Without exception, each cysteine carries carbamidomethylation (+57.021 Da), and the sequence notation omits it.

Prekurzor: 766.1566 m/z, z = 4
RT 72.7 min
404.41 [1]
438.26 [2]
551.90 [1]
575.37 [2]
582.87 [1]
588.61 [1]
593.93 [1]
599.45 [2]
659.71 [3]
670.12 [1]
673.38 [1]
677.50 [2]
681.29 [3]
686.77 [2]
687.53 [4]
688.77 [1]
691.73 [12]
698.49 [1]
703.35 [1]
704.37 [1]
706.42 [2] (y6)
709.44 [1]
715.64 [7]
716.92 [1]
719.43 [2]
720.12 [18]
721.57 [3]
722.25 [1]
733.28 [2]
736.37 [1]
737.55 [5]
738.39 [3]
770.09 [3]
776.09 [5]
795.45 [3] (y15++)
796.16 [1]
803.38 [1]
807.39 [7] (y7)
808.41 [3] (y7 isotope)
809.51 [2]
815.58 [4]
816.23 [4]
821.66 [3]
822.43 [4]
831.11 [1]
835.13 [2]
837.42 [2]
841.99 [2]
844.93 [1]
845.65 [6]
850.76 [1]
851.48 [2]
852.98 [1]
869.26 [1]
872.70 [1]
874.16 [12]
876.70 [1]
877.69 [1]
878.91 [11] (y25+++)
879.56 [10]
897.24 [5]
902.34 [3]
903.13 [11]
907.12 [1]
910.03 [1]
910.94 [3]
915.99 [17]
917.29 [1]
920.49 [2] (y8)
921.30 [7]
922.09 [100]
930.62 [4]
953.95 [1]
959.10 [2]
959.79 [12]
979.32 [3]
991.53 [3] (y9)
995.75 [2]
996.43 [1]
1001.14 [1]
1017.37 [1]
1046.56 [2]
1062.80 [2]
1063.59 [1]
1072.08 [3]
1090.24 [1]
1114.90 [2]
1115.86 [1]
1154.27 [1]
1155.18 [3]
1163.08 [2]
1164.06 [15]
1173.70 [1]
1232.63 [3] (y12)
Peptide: DAIGATAHPHTMLGVTKQGLAAITMTRGNK, secure
Modified residues: none
Error: +0.4 ppm
Share of listed intensity explained: 8%
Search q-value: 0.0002
Source protein: Phospho-2-dehydro-3-deoxyheptonate aldolase, tyrosine-inhibited (aro4, Q9UT09)
Location: 210-239
Observed mass: 3060.597 Da
Residues the ladder does not order: D1-A5, T6-V15, T16-Q18, G19-A21, M25-K30

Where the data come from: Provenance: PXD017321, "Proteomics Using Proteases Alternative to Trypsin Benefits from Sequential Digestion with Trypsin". Species of origin: Schizosaccharomyces pombe OY26. Recorded for this sample: strain: oy26; material: whole cell lysate; extract: in-gel digest with AspN. Protein cleavage by Asp-N. MS/MS on LTQ Orbitrap Elite, fragmentation by CID. Fragments were measured at unit resolution, so match them within 0.5 m/z.